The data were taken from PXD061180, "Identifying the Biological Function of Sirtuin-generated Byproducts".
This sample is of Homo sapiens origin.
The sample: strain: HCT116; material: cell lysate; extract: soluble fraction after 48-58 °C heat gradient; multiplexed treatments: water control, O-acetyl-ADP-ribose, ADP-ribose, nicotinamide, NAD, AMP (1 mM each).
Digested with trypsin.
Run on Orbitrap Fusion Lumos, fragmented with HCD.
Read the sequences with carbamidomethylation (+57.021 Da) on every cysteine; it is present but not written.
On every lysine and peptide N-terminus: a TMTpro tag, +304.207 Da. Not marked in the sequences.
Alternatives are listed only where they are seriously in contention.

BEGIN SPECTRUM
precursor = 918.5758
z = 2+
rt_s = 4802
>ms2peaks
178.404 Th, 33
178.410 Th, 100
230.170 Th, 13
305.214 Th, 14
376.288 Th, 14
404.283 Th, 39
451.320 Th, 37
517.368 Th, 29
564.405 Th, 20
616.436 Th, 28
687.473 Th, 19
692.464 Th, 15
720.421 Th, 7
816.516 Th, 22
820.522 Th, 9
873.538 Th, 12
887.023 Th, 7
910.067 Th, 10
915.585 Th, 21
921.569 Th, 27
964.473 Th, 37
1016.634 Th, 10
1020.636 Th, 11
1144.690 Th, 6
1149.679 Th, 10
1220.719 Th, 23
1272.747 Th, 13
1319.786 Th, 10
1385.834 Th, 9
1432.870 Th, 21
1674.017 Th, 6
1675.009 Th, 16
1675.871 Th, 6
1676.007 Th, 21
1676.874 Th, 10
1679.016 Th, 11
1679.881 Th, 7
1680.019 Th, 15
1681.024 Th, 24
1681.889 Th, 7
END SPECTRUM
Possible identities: {"VLVAEVTQQLK": "99%"}
Mods: only the fixed ones
Molecular formula: C71[13C]14H148N16[15N]4O23
Theoretical neutral mass: 1835.1377 Da
Precursor error: -0.4 ppm
Protein: Cullin-3 (CUL3, Q13618)
Position in protein: 721-731
Species: Homo sapiens
Neutral mass: 1835.137 Da
Order not fixed by the main ion series: none
Assignments:
mz,ion
404.283,b1
451.320,y1
517.368,b2
616.436,b3
921.569,y5
1220.719,y8
816.516,b5
1432.870,y10
915.585,b6
564.405,y2
687.473,b4
692.464,y3
376.288,a1
305.214,tag ion
1272.747,b9
1020.636,y6
1016.634,b7
1319.786,y9
1149.679,y7
910.067,p-NH3++
820.522,y4
1385.834,b10
1144.690,b8